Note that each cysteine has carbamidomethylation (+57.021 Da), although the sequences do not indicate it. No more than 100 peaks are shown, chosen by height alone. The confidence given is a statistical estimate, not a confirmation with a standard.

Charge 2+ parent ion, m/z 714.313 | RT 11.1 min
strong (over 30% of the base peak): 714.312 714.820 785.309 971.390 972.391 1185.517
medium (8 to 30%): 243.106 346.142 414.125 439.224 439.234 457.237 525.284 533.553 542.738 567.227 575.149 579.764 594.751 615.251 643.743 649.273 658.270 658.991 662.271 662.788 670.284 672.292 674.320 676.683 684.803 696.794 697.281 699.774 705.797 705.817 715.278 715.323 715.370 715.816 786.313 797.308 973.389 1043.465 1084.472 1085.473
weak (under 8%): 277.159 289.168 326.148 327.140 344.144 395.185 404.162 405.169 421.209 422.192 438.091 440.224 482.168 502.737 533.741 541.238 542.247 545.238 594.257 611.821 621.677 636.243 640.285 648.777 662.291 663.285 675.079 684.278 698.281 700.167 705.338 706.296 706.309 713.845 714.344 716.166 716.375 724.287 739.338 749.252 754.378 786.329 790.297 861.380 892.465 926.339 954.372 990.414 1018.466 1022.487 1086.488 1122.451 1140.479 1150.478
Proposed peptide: NQTIWDEHDNR, 99%
Chemical formula: C59H86N20O22
Matched intensity: 47%
Cleavages seen: 6 of 10
Peptide ends: one end was not made by the enzyme
Order not shown by the fragments: N1-Q2, H8-R11
Annotation:
714.312: precursor^2
971.390: y7
785.309: y6
714.820: precursor^2+i
972.391: y7+i
1185.517: y9
973.389: y7+2i
705.797: precursor-NH3^2
670.284: y5
715.323: precursor^2+2i
786.313: y6+i
1085.473: y8+i
649.273: y10-NH3^2+i
439.224: b4-H2O
457.237: b4
1084.472: y8
243.106: b2
542.738: y8^2
648.777: y10-NH3^2
541.238: y4
1122.451: b9-NH3
706.296: precursor-NH3^2+i
954.372: y7-NH3

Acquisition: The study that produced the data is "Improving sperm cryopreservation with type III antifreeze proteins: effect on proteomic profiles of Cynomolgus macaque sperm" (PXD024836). Sample conditions: organism: Macaca fascicularis; material: sperm. Proteolysis was carried out with trypsin. Mass spectrometer: timsTOF Pro.